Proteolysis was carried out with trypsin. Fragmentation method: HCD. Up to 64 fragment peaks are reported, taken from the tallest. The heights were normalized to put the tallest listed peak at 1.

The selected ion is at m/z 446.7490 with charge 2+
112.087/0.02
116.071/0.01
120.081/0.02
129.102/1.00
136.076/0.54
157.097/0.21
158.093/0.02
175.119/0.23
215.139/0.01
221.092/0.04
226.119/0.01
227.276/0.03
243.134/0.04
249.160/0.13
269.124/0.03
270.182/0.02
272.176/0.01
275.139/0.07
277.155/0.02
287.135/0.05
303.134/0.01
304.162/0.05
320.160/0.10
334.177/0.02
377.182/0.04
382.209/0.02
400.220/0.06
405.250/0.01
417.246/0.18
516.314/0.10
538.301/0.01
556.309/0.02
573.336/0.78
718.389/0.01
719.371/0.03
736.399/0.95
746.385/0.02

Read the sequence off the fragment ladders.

Precursor (2+) at m/z 446.7490: neutral mass 891.483 Da.

y series | from C-terminus | start H2O + H+ (19.018):
y1 175.119: +156.101 = R
y2 304.162: +129.043 = E
y3 417.246: +113.084 = L/I
y4 516.314: +99.068 = V
y5 573.336: +57.022 = G
y6 736.399: +163.063 = Y
Remaining mass between the last y ion and MH+: 156.09 = perhaps R, or G + V (order unknown)

b series, N-terminal end first, starting from the mass of a proton (1.007):
b(n) 157.097: +156.090 = perhaps R, or G + V (order unknown)
b(n) 320.160: +163.063 = Y
b(n) 377.182: +57.022 = G

Reading, N- to C-terminus: {156.090}YGVLER (unresolved stretches are given as masses). L = Leu or Ile.

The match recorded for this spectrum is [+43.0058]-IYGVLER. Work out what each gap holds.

[+43.0058]-I weighs 156.090, for the gap of 156.090.
Peptide mass: 891.481 Da (calculated).

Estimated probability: 0.85
Fragment matches: 112.087 (imm. R-NH3); 129.102 (a1); 136.076 (imm. Y); 157.097 (b1); 158.093 (y1-NH3); 175.119 (y1); 215.139 (internal LE-CO); 221.092 (internal YG); 243.134 (internal LE); 270.182 (internal GVL); 287.135 (y2-NH3); 304.162 (y2); 320.160 (b2); 377.182 (b3); 400.220 (y3-NH3); 417.246 (y3); 516.314 (y4); 556.309 (y5-NH3); 573.336 (y5); 719.371 (y6-NH3); 736.399 (y6)